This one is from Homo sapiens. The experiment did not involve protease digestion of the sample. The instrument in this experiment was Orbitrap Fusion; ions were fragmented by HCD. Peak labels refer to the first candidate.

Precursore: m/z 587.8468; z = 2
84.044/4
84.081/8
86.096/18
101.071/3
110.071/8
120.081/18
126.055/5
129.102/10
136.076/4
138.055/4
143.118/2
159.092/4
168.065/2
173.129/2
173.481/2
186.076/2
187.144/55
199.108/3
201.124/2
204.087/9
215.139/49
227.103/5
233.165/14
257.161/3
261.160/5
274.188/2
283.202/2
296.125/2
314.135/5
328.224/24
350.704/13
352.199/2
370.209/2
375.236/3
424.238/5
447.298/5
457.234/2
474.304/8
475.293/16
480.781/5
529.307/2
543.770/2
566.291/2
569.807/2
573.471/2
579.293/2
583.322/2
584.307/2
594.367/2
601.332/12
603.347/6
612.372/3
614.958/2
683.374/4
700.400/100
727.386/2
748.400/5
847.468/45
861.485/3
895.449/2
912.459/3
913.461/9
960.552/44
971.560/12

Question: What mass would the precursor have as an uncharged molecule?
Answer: Mass (neutral) 1173.679 Da, computed as (m/z − 1.00728) × 2.

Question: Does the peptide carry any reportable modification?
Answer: No, there is none to report.

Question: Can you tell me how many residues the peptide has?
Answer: The peptide has 10 residues.

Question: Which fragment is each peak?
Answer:
700.400 → y(6)
187.144 → a(2)
215.139 → b(2)
847.468 → y(7)
960.552 → y(8)
328.224 → b(3)
86.096 → Imm-L/I
120.081 → Imm-F
475.293 → b(4)
233.165 → int LF-CO
350.704 → y(6)++
474.304 → y(4)
603.347 → y(5)
261.160 → int LF
424.238 → y(7)++
227.103 → int PE
447.298 → a(4)
480.781 → y(8)++
314.135 → int PES
84.044 → Imm-E-H2O
683.374 → b(6)-H2O
257.161 → y(2)-NH3
199.108 → int PE-CO
296.125 → int PES-H2O
173.129 → int SI-CO
529.307 → b(9)++
201.124 → int SI
583.322 → int PESIR
274.188 → y(2)

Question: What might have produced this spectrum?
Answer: TLLFPESIRV, probability 99%

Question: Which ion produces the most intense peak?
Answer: The peak at m/z 700.400 is y(6): the last 6 residues (PESIRV), charge 1+.

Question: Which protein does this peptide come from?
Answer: TBC1 domain family member 9B (TBC1D9B, Q66K14), residues 210 to 219.

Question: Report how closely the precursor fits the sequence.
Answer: With a calculated m/z of 587.8452, the error comes to +2.8 ppm.